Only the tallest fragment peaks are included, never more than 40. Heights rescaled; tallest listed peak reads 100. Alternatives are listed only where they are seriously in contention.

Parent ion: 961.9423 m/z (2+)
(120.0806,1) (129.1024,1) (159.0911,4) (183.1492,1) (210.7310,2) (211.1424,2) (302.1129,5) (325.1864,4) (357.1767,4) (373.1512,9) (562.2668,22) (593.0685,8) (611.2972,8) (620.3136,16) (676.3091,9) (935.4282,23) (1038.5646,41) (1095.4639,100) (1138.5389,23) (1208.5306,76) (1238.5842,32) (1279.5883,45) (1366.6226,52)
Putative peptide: LAWDASAIC[+57.0215]SNNPSFGGR (confidence 0.90)
Mods: carbamidomethylation on C9; Theoretical neutral mass: 1921.8741 Da; Precursor error: -2.1 ppm; Matched intensity: 68%; Bond coverage: 6 of 17; Protein: Alpha-amylase (CHLRE_08g362450v5, A0A2K3DGK5); Precursor neutral mass: 1921.870 Da; Stretches of unproven order: L1-A5, S10-N12, P13-R18
Peak labels: 120.0806 -> Imm-F, 159.0911 -> Imm-W, 302.1129 -> int. WD, 373.1512 -> int. AWD, 620.3136 -> y6, 935.4282 -> y9, 1095.4639 -> y10, 1208.5306 -> y11, 1279.5883 -> y12, 1366.6226 -> y13

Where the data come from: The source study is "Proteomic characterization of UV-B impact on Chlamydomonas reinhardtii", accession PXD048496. Biological source: Chlamydomonas reinhardtii. Sample conditions: material: cells, membrane-enriched pellet; treatment: control (UV-B blocked); time: 16 h; medium: High Salt Medium. Proteins were subjected to digestion with trypsin. Spectrometer: Q Exactive HF.